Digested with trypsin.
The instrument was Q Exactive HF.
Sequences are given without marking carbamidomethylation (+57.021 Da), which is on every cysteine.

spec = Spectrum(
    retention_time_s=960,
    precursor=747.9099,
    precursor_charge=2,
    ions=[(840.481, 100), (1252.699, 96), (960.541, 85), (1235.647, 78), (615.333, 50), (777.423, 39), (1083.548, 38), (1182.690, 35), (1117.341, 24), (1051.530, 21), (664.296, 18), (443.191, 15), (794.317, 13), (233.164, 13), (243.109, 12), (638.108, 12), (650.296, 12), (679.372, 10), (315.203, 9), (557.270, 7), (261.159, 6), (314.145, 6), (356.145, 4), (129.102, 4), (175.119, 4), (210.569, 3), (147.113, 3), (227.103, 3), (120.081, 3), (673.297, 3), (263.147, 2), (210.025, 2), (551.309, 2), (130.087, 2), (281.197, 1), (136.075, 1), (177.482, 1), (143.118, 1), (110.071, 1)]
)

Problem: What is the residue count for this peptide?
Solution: Length: 13 residues.

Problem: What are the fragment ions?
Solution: {"147.113": "y(1) +K", "615.333": "y(5)", "840.481": "y(7) +PK", "1252.699": "y(11)", "243.109": "b(2) +NQ", "314.145": "b(3) +A", "443.191": "b(4) +E", "1235.647": "b(11)", "129.102": "y(1)-H2O", "130.087": "y(1)-NH3", "227.103": "internal-PE", "356.145": "internal-PEE"}

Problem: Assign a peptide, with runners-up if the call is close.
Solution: NQAEIVPKPEEIK
Confidence in the match: confident

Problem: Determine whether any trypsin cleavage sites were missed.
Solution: Missed cleavages: none.

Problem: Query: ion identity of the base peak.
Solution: The signal at m/z 840.481 corresponds to y(7), namely the last 7 residues (PKPEEIK), charge 1+.

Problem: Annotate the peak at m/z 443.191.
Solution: mz=443.191; ion=b(4); description=the first 4 residues (NQAE), charge 1+

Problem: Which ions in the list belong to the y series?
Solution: y1, y5, y7 and y11.